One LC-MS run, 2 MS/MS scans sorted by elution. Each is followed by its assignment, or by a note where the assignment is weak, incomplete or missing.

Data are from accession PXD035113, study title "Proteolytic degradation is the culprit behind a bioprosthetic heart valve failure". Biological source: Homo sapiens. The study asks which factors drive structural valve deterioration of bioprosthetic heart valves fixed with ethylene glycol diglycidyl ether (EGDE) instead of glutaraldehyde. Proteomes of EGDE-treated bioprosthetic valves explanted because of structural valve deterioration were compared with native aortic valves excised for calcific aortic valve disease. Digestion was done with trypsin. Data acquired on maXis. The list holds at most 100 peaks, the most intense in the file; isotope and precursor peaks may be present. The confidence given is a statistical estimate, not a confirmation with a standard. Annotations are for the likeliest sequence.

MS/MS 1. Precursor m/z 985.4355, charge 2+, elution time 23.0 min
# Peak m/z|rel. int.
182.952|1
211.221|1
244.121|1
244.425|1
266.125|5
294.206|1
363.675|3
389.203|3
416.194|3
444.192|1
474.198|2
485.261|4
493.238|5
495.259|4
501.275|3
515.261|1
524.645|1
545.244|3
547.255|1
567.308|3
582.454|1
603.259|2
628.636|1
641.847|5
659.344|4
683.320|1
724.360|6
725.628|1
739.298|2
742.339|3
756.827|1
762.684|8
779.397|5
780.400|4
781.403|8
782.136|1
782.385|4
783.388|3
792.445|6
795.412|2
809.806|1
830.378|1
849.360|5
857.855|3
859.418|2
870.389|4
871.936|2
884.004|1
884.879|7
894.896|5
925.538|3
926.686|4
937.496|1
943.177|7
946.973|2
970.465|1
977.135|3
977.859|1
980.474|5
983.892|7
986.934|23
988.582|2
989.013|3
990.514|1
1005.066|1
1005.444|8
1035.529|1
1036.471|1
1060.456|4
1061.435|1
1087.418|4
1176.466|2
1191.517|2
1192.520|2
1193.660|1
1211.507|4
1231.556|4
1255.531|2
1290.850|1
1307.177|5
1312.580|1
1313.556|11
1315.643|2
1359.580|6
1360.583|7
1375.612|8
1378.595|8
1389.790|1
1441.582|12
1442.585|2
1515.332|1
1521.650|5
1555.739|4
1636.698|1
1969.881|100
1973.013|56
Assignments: y6 724.360, y11 1255.531, y13 +EG 1441.582, y15^2 +C(cam)L 857.855, b4 416.194, b10 1060.456, b13 +EGL 1359.580, b13 13C 1360.583, y13 13C 1442.585
Suggested sequence: LAAC(cam)LEGNC(cam)AEGLGTN(deam)YR
Conf.: 0.25
Lower-ranked matches: LAAC(cam)LEGN(deam)C(cam)AEGLGTNYR (prob. 0.20)
The fragments leave the site open.

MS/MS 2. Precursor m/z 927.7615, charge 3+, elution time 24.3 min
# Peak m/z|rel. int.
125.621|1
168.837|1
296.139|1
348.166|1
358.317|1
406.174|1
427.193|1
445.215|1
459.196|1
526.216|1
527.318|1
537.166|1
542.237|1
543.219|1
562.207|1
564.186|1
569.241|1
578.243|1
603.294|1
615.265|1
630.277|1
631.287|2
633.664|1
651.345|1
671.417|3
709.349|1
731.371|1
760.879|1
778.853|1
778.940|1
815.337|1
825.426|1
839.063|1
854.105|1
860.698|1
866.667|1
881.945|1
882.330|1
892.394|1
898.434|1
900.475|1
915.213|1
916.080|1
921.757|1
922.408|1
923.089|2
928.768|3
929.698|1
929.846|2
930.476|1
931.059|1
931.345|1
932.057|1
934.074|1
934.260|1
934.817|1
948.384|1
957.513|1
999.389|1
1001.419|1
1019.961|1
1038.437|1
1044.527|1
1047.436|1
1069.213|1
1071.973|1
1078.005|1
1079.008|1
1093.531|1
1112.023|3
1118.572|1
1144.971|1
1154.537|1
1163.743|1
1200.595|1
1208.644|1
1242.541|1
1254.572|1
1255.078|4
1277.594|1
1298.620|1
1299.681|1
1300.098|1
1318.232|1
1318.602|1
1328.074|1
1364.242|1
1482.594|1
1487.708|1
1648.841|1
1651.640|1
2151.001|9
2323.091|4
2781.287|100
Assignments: y6 671.417, y10^2 527.318, y14^2 760.879, y16 +GA 1648.841, y17^2 +N 881.945, y20 +IC(cam)D 2151.001, y22 +TA 2323.091, y24^2 +GQ 1254.572, b4 459.196, b6 +TA 631.287, b5-H2O 542.237, b5-NH3 543.219, b9-H2O 1001.419, a6 603.294, prec-H2O^3 921.757, prec 2781.287
Suggested sequence: WSGQTAIC(cam)DNGAGYC(cam)SN(deam)PGIPIGTRK
Conf.: 0.35
Lower-ranked matches: WSGQTAIC(cam)DN(deam)GAGYC(cam)SNPGIPIGTRK (prob. 0.10)
The fragments leave the site open.